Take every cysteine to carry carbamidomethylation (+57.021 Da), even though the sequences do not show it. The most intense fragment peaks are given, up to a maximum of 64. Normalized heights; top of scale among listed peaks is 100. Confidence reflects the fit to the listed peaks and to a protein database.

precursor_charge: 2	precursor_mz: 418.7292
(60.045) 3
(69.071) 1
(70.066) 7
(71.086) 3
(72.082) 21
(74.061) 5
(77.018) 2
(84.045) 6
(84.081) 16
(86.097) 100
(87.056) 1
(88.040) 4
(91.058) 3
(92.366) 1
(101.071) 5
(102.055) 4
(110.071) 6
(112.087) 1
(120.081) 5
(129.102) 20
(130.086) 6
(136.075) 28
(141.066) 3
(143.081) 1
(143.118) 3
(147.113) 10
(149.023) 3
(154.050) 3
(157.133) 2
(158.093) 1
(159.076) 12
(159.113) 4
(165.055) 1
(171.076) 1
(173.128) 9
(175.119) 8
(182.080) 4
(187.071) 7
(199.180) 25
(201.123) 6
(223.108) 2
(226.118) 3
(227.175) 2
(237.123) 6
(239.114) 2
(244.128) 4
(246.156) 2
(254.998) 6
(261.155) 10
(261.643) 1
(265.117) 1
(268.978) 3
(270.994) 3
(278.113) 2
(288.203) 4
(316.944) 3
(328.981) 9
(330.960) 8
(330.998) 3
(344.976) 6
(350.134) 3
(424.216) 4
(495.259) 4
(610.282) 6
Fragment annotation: y1 = 147.113; y2 = 261.155; y3 = 424.216; y4 = 495.259; y5 = 610.282; b2 = 227.175; y1-H2O = 129.102; y1-NH3 = 130.086; y2-NH3 = 244.128; a2 = 199.180; int. DA-CO = 159.076; int. DA = 187.071; int. YN = 278.113; int. DAY = 350.134; immonium K-NH3 = 84.081; immonium L/I = 86.097; immonium N = 87.056; immonium D = 88.040; immonium Y = 136.075
Plausible peptides: {"LIDAYNK": "high"}
Formula: C38H61N9O12
Bonds covered: 5 of 6
Protein match: protein-disulfide reductase (LOC100809224, I1KXE7)
Residues: 380-386
Organism: Glycine max
Order taken from the database: none

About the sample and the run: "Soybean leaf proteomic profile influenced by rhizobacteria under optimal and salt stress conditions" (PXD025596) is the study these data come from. Biological source: Glycine max. The digestion used trypsin. Instrument = Q Exactive HF.